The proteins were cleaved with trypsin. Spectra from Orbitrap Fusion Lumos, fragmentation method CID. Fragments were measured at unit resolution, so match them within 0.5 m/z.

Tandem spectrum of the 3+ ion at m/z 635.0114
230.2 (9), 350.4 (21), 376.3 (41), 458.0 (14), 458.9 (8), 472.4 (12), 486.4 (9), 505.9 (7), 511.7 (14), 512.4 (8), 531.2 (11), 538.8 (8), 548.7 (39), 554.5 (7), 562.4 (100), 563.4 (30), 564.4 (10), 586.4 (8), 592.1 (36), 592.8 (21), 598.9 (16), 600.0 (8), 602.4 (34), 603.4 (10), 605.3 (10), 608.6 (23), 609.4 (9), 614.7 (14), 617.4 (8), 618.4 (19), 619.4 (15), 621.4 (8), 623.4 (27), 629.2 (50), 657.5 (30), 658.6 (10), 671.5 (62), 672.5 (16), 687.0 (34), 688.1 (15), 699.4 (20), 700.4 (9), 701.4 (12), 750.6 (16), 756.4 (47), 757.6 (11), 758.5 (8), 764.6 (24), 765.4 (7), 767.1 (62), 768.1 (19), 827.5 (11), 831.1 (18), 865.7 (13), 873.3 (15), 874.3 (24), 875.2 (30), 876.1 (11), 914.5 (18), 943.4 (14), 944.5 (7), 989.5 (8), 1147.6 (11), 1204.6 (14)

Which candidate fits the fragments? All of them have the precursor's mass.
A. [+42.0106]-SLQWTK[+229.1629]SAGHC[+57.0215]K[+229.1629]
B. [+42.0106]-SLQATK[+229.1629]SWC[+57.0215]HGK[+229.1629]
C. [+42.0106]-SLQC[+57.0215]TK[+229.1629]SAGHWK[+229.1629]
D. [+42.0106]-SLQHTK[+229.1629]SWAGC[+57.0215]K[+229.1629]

C ([+42.0106]-SLQC[+57.0215]TK[+229.1629]SAGHWK[+229.1629]). Ion types: b and y; matched: 6 for A, 5 for B, 19 for C and 5 for D.

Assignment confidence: 99%
Annotated peaks: y3(2+) at 350.4, y1 at 376.3, y6(2+) at 458.0, b6-H2O(2+) at 486.4, b4 at 531.2, b7(2+) at 538.8, y10(3+) at 554.5, y2 at 562.4, y2 M+1 at 563.4, y11(3+) at 592.1, precursor-H2O(3+) at 629.2, b10(2+) at 671.5, y8(2+) at 687.0, y3 at 699.4, y3 M+1 at 700.4, y4 at 756.4, y4 M+1 at 757.6, b11(2+) at 764.6, y9(2+) at 767.1, y5 at 827.5, y10(2+) at 831.1, y6 at 914.5, b6 at 989.5, b8 at 1147.6, b9 at 1204.6